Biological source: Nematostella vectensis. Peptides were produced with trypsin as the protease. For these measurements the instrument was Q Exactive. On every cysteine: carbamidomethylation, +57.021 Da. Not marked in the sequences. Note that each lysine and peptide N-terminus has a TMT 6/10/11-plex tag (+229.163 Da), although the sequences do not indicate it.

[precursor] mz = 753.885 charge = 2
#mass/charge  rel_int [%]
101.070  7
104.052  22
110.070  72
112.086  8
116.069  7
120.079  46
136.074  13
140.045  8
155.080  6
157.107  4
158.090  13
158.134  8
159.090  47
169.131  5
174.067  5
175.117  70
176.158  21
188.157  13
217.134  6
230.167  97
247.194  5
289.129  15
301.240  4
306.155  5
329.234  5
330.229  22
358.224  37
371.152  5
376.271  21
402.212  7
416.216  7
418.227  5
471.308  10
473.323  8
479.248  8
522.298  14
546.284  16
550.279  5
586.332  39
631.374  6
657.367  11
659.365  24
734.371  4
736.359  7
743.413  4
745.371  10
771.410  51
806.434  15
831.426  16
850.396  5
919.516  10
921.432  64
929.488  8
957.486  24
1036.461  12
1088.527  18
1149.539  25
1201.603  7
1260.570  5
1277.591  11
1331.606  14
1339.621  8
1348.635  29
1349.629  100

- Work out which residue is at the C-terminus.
  Arginine, symbol R.

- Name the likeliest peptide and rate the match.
  QLDANWMLMR - firm, 99%

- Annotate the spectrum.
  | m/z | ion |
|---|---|
| 175.117 | y1+ |
| 306.155 | y2+ |
| 550.279 | y4+ |
| 736.359 | y5+ |
| 850.396 | y6+ |
| 921.432 | y7+ |
| 1036.461 | y8+ |
| 1149.539 | y9+ |
| 358.224 | b1+ |
| 471.308 | b2+ |
| 586.332 | b3+ |
| 657.367 | b4+ |
| 771.410 | b5+ |
| 957.486 | b6+ |
| 1088.527 | b7+ |
| 1201.603 | b8+ |
| 157.107 | y1-H2O+ |
| 158.090 | y1-NH3+ |
| 289.129 | y2-NH3+ |
| 402.212 | y3-NH3+ |
| 330.229 | a1+ |
| 743.413 | a5+ |
| 929.488 | a6+ |
| 745.371 | parent-NH3++ |
| 101.070 | imm Q |
| 104.052 | imm M |
| 112.086 | imm R-NH3 |
| 159.090 | imm W |
| 230.167 | whole tag |

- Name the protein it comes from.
  Xaa-Pro aminopeptidase 1 (NEMVEDRAFT_v1g173120, A7SQ75), residues 84 to 93.

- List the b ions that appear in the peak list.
  b1, b2, b3, b4, b5, b6, b7 and b8.